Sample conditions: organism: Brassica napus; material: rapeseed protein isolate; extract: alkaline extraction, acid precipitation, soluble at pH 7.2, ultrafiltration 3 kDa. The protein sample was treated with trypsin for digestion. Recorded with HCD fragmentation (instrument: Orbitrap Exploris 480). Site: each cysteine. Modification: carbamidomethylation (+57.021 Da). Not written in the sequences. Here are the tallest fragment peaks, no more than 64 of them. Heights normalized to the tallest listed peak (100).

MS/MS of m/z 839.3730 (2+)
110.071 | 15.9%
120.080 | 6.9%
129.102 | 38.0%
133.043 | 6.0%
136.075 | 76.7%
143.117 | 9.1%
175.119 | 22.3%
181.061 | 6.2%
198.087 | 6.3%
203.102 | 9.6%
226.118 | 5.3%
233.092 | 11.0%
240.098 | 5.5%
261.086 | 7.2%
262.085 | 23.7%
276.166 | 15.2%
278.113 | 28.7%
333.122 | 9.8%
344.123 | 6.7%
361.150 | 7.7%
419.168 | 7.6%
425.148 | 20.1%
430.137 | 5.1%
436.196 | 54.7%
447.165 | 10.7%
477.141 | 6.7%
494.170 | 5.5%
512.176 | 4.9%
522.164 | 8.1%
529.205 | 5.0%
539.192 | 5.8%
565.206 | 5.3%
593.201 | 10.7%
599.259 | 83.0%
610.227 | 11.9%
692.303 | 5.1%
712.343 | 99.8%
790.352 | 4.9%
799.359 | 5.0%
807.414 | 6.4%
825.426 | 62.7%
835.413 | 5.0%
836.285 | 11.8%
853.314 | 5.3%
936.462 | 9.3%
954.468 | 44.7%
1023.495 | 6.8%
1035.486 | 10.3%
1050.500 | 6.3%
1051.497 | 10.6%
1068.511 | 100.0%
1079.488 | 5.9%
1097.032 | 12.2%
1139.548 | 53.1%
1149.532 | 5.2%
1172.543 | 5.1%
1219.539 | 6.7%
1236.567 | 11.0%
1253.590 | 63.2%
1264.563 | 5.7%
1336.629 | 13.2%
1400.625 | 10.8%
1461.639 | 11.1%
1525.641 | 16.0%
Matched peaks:
175.119	y1 +R
276.166	y2 +T
436.196	y3 +C
599.259	y4 +Y
712.343	y5 +L
825.426	y6 +I
954.468	y7 +E
1068.511	y8 +N
1139.548	y9 +A
1253.590	y10 +N
1400.625	y11 +M(+15.99)
278.113	b2 +YN
425.148	b3 +M(+15.99)
539.192	b4 +N
610.227	b5 +A
853.314	b7 +NE
1079.488	b9 +IL
419.168	y3-NH3
807.414	y6-H2O
936.462	y7-H2O
1050.500	y8-H2O
1236.567	y10-NH3
1336.629	y11-CH4SO
692.303	y11-NH3++
261.086	b2-NH3
361.150	b3-CH4SO
522.164	b4-NH3
593.201	b5-NH3
836.285	b7-NH3
262.085	int(NM(+15.99))
333.122	int(M(+15.99)NA)
447.165	int(NM(+15.99)NA)
133.043	imm. C(cam)
136.075	imm. Y
Likeliest peptide: YNM(+15.99)NANEILYCTR
Estimated confidence: 99%
Chemical formula: C70H108N20O24S2; Precursor error: +1.7 ppm; Share of listed intensity explained: 78%; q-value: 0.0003; Neutral mass: 1676.731 Da; Stretches of unproven order: Y1-N2